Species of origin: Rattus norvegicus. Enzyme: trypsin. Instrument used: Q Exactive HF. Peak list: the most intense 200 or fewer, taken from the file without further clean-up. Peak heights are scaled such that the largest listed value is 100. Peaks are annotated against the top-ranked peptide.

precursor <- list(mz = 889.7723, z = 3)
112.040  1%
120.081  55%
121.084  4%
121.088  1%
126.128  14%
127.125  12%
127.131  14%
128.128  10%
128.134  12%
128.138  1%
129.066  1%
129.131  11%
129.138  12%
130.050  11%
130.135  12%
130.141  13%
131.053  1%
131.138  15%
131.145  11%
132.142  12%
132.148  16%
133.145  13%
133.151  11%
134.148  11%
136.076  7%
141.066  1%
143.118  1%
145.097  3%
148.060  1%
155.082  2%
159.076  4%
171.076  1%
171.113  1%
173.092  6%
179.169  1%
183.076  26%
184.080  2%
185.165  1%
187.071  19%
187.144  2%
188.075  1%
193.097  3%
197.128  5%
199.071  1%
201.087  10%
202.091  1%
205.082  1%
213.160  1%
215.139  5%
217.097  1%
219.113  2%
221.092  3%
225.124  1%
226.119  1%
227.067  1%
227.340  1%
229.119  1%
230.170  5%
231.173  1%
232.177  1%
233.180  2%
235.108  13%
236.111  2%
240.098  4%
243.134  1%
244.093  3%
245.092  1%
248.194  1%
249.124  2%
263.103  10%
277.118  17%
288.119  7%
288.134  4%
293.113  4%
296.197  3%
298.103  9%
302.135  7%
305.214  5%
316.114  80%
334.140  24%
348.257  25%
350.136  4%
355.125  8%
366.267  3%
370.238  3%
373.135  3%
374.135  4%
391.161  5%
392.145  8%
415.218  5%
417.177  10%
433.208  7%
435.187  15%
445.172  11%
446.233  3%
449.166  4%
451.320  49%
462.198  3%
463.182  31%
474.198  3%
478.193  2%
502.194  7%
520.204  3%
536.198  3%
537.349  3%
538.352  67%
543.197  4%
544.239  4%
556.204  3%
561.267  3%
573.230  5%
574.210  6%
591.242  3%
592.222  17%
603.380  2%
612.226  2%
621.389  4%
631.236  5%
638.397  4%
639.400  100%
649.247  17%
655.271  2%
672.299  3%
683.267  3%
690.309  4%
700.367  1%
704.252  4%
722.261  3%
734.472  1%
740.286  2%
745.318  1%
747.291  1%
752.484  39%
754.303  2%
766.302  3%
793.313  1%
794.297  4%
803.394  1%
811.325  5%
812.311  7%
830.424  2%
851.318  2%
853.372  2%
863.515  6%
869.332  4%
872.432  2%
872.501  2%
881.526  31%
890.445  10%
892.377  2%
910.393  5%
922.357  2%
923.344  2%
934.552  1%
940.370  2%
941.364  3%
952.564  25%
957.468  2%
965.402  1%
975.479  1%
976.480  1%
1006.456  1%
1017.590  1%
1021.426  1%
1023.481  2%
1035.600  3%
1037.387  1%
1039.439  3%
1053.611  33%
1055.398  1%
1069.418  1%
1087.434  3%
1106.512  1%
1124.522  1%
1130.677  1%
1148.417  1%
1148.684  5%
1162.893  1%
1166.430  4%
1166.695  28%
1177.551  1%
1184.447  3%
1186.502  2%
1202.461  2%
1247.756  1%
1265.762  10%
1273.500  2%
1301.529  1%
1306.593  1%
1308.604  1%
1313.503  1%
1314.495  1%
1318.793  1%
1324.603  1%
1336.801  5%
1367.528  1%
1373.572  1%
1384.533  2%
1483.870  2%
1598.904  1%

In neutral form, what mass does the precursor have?
(m/z − 1.00728) × 3 = 2666.295 Da.

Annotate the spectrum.
120.081: Imm-F
121.084: Imm-F 13C
126.128: reporter
127.125: reporter
127.131: reporter
128.128: reporter
128.134: reporter
128.138: reporter
129.131: reporter
129.138: reporter
130.135: reporter
130.141: reporter
131.138: reporter
131.145: reporter
132.142: reporter
132.148: reporter
133.145: reporter
133.151: reporter
134.148: reporter
136.076: Imm-Y
143.118: int AV-28
159.076: int AD-28
171.113: int AV
173.092: a2
183.076: b2-18
184.080: b2-18 13C
185.165: int VL-28
187.071: int AD
187.144: int LT-28
188.075: int AD 13C
193.097: int GY-28
197.128: int LT-18
201.087: b2
202.091: b2 13C
213.160: int VL
215.139: int LT
219.113: int FA
221.092: int GY
225.124: int EI-18
235.108: int DF-28
236.111: int DF-28 13C
243.134: int EI
244.093: int QD
249.124: int FE-28
263.103: int DF
277.118: int FE
288.119: a3
293.113: int YE
298.103: b3-18
302.135: int TAE
305.214: intact tag
316.114: b3
334.140: int ADF
350.136: int EGY
355.125: int EQD-18
373.135: int EQD
374.135: int DFE-18
391.161: int QDF
392.145: int DFE
415.218: int LTAE
433.208: int DFAV
435.187: a4
445.172: b4-18
449.166: int DFEG
451.320: y1
462.198: int QDFA
463.182: b4
478.193: int GYEQ
520.204: int EQDF
536.198: int YEQD
538.352: y2
574.210: b5-18
592.222: b5
621.389: y3-18
631.236: b6-18
639.400: y3
649.247: b6
734.472: y4-18
752.484: y4
794.297: b7-18
812.311: b7
863.515: y5-18
881.526: y5
923.344: b8-18
934.552: y6-18
952.564: y6
1035.600: y7-18
1053.611: y7
1069.418: b9
1148.684: y8-18
1166.430: b10-18
1166.695: y8
1184.447: b10
1247.756: y9-18
1265.762: y9
1313.503: b11-18
1318.793: y10-18
1336.801: y10
1384.533: b12-18
1483.870: y11
1598.904: y12

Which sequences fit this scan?
#1 (+42.01)-SADFEGYEQDFAVLTAEITSK(+304.21) (99%)

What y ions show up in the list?
y1, y2, y3, y4, y5, y6, y7, y8, y9, y10, y11 and y12.

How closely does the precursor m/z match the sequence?
That is an error of +1.0 ppm, since the calculated m/z is 889.7714.

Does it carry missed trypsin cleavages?
None.

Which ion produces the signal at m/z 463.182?
The signal at m/z 463.182 corresponds to b4, namely the first 4 residues (SADF), charge 1+.